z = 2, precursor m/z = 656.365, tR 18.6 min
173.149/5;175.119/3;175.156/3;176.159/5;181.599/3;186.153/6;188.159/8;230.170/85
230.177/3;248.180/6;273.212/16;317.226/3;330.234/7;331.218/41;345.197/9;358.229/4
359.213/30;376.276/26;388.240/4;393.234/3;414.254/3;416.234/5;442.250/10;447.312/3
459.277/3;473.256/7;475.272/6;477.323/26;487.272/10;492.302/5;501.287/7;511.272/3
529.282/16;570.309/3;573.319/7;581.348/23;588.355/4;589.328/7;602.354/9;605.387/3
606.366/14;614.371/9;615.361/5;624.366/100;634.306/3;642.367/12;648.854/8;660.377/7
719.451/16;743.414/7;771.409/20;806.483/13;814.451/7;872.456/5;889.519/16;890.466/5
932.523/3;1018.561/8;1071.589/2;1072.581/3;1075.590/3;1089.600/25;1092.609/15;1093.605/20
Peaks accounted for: 376.276 = y1 +K[+229.1629]; 477.323 = y2 +T; 606.366 = y3 +E; 719.451 = y4 +L; 806.483 = y5 +S; 359.213 = b1 +[+229.1629]-E; 588.355 = y3-H2O; 889.519 = y6-CH4SO; 442.250 = b2-CH4SO; 529.282 = b3-CH4SO; 642.367 = b4-CH4SO; 771.409 = b5-CH4SO; 872.456 = b6-CH4SO; 331.218 = a1; 624.366 = p-CH4SO^2+; 230.170 = tag ion
Match: [+229.1629]-EM[+15.9949]SLETK[+229.1629]
Confidence: 99%
Monoisotopic mass: 1310.7157 Da
Share of listed intensity explained: 57%
Protein: Zinc finger protein 512 (Zfp512, A0A8I6A0X6)
Location: 329-335
Species: Rattus norvegicus
Order not shown by the fragments: none

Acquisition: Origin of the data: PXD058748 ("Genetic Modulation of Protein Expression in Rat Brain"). Organism: Rattus norvegicus. Conditions of this sample: material: whole brain. The proteins had been digested by trypsin. MS/MS on Orbitrap Fusion, fragmentation by HCD.